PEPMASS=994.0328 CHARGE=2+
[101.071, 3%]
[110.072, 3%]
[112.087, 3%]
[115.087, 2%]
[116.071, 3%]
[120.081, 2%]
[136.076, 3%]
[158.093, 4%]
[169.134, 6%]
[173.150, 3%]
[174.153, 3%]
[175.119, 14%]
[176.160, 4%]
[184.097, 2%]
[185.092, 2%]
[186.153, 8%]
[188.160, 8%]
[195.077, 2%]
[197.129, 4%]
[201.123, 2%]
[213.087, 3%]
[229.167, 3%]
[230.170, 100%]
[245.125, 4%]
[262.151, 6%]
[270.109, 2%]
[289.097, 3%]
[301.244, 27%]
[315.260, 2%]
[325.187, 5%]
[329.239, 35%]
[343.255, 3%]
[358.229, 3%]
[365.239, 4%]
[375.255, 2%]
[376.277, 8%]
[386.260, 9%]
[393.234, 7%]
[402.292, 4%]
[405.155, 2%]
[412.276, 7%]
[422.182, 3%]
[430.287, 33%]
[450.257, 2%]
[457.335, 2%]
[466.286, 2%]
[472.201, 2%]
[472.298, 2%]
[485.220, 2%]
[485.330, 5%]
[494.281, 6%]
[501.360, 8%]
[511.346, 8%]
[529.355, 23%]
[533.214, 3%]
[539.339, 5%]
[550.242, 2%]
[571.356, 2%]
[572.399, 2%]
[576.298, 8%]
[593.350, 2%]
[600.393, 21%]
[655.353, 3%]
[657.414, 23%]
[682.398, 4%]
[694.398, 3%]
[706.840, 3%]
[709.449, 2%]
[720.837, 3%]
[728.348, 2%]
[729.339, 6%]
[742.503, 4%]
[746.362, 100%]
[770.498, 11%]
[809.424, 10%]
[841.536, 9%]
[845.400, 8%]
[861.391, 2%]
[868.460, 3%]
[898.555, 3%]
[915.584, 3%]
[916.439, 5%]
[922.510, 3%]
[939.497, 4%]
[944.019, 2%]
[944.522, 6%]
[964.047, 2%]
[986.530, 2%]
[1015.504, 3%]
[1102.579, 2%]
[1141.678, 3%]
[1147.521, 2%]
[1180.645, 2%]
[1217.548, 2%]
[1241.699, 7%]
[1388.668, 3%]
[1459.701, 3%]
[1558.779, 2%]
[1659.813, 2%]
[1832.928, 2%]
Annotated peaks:
y1+ 175.119
y2+ 262.151
y3+ 422.182
y4+ 550.242
y6+ 746.362
y7+ 861.391
b1+ 329.239
b2+ 430.287
b3+ 529.355
b4+ 600.393
b5+ 657.414
b6+ 770.498
b7+ 841.536
b8+ 898.555
b10+ 1241.699
y1-NH3+ 158.093
y2-NH3+ 245.125
y3-NH3+ 405.155
y4-NH3+ 533.214
y6-H2O+ 728.348
y6-NH3+ 729.339
b2-H2O+ 412.276
b3-H2O+ 511.346
a1+ 301.244
a2+ 402.292
a3+ 501.360
a4+ 572.399
a6+ 742.503
int PV-CO 169.134
int DP-CO 185.092
int PV 197.129
int TV 201.123
int DP 213.087
int QC(+57.02) 289.097
int PVQ 325.187
int AGK(+100.02)D 472.201
int PVQC(+57.02) 485.220
Q immonium 101.071
R-NH3 immonium 112.087
tag ion 230.170
Candidates:
1) (+229.16)-VTVAGLAGK(+100.02)DPVQC(+57.02)SR (prob. 0.90)
PTMs: a TMT 6/10/11-plex tag on the N-terminus, succinylation on K9 and carbamidomethylation on C14 | Formula: C81[13C]4H144N23[15N]O28S | Mass error: +5.2 ppm | Matched intensity: 70% | Bond coverage: 14 of 15 | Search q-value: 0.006 | Protein match: Parkinson disease protein 7 homolog (Park7, Q99LX0) | Position in protein: 33-48 | Organism: Mus musculus | Stretches of unproven order: P11-V12

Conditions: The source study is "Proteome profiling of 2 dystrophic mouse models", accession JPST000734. The sample originates from Mus musculus. Sample details: strain: C57BL/6 background; material: tibialis anterior muscle; health: mixed: healthy and Duchenne muscular dystrophy models; time: 80 weeks of age; multiplexed genotypes: wild type, mdx, mdx52 (3 mice each); fraction: IEF fraction 40. Protein digestion was performed with trypsin. The fragmentation method was HCD, and the measurements were made on Q Exactive.